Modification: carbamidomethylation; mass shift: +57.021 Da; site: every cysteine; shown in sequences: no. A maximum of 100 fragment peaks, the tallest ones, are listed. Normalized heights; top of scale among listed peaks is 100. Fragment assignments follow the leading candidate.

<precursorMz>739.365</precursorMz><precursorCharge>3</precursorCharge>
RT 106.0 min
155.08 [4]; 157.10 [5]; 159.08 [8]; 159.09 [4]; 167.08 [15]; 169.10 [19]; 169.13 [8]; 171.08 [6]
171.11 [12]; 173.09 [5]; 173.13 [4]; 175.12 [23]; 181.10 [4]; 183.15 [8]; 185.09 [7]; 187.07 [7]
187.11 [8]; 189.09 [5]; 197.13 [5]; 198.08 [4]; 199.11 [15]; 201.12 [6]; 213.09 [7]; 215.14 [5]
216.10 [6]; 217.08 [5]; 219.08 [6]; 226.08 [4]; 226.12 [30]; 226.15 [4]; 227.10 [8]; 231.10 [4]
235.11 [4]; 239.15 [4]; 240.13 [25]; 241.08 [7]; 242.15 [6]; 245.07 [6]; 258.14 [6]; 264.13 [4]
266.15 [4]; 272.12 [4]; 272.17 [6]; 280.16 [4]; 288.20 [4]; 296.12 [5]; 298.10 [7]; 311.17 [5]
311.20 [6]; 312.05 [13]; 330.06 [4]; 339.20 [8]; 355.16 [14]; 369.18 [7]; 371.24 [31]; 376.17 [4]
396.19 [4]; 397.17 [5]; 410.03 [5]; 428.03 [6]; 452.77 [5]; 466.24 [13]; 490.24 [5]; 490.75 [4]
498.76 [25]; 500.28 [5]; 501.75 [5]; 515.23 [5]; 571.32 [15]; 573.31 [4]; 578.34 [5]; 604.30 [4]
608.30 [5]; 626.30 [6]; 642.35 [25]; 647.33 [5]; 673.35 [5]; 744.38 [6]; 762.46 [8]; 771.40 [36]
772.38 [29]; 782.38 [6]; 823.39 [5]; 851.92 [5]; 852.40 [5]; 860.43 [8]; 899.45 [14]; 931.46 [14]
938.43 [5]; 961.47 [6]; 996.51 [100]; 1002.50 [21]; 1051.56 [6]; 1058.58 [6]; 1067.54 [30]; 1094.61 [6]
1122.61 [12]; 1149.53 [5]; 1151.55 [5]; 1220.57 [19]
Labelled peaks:
175.12: y1 +R
371.24: y3 +PV
500.28: y4 +E
571.32: y5 +A
642.35: y6 +A
771.40: y7 +E
899.45: y8 +Q
996.51: y9 +P
498.76: y9^2+
1067.54: y10 +A
860.43: b8
931.46: b9 +A
466.24: b9^2+
1002.50: b10 +A
501.75: b10^2+
1149.53: b11 +M[+15.9949]
1220.57: b12 +A
823.39: b16^2+
490.24: y9-NH3^2+
239.15: b2-NH3
578.34: b6-H3PO4
772.38: b7-NH3
762.46: b8-H3PO4
452.77: b10-H3PO4^2+
1051.56: b11-H3PO4
1122.61: b12-H3PO4
155.08: internal PG
169.10: internal AP
169.13: internal PV-CO
197.13: internal PV
199.11: internal EP-CO
219.08: internal AM[+15.9949]
226.12: internal PQ
227.10: internal EP
272.12: internal EAA
355.16: internal PQE
369.18: internal AAEP
Interpretation: VRPGS[+79.9663]VLAAAM[+15.9949]APQEAAEPVR (prob. 0.90)
Monoisotopic mass: 2215.0821 Da
Matched intensity: 61%
Bonds covered: 12 of 20
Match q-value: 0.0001
Residues the ladder does not order: V1-A8, P19-V20

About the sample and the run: Species in the dataset: Macaca mulatta and Rattus norvegicus. Protease used: trypsin. These spectra were measured on Q Exactive.